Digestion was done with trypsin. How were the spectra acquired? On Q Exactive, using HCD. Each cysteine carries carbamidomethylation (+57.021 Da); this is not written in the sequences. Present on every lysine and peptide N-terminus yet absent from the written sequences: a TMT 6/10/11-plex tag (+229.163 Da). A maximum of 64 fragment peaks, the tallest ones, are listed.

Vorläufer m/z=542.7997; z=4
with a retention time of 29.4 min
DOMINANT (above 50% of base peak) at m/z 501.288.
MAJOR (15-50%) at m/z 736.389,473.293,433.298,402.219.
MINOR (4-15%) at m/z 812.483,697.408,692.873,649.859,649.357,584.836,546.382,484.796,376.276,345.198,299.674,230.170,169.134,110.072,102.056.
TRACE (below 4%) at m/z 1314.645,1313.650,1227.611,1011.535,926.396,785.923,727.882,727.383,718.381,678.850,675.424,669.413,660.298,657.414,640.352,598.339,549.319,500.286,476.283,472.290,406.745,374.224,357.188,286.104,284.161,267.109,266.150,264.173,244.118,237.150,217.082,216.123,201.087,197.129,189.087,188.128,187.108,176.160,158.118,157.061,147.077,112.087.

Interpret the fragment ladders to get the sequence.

Neutral precursor mass: 2167.170 Da, from m/z 542.7997 at charge 4+.

y series, reading in from the C-terminus, initial value water plus a proton (19.018):
y1 376.276: +357.258 = K(+229.16)
y2 433.298: +57.022 = G
y3 546.382: +113.084 = L/I
y4 675.424: +129.042 = E
y5 812.483: +137.059 = H
The whole peptide (MH+) lies 1355.69 above the last y ion, matching residues left unassigned

b series, read from the N-terminus, beginning at a proton (1.007):
b1 345.198: +344.191 = D with the terminal +229.16
b2 402.219: +57.021 = G
b3 501.288: +99.069 = V
b4 598.339: +97.051 = P
b5 697.408: +99.069 = V

b 697.408 plus y 812.483 differs from the neutral mass plus two protons by 659.29 = residues left unassigned

That gives DGVPV<659.29>HELGK; these steps do not settle the rest. L is written for L/I.

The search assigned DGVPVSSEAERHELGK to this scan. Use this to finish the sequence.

659.29 Da is SSEAER, whose residues add up to 659.287.
The whole peptide comes to 2167.164 Da, against 2167.170 measured.

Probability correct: 0.99
Assignments: 501.29 -> b3 | 473.29 -> a3 | 402.22 -> b2 | 736.39 -> y11²⁺ | 433.30 -> y2 | 584.84 -> y8²⁺ | 546.38 -> y3 | 230.17 -> tag ion | 169.13 -> internal VP-CO | 692.87 -> y10²⁺ | 484.80 -> y6²⁺ | 376.28 -> y1 | 697.41 -> b5 | 812.48 -> y5 | 110.07 -> Imm-H | 345.20 -> b1 | 102.06 -> Imm-E | 649.86 -> y9²⁺ M+1 | 649.36 -> y9²⁺ | 197.13 -> internal VP | 675.42 -> y4 | 785.92 -> y12²⁺ | 598.34 -> b4 | 374.22 -> a2 | 266.15 -> internal PVS-H2O | 727.88 -> y11-NH3²⁺ | 669.41 -> a5 | 284.16 -> internal PVS | 640.35 -> y9-H2O²⁺ | 727.38 -> y11-H2O²⁺ | 406.75 -> y5²⁺ | 549.32 -> y7²⁺ | 189.09 -> internal SE-CO | 678.85 -> b11²⁺ | 201.09 -> internal EA | 657.41 -> y4-H2O | 217.08 -> internal SE | 357.19 -> internal AER | 267.11 -> internal HE | 112.09 -> Imm-R-NH3 | 187.11 -> internal VS | 476.28 -> y6-NH3²⁺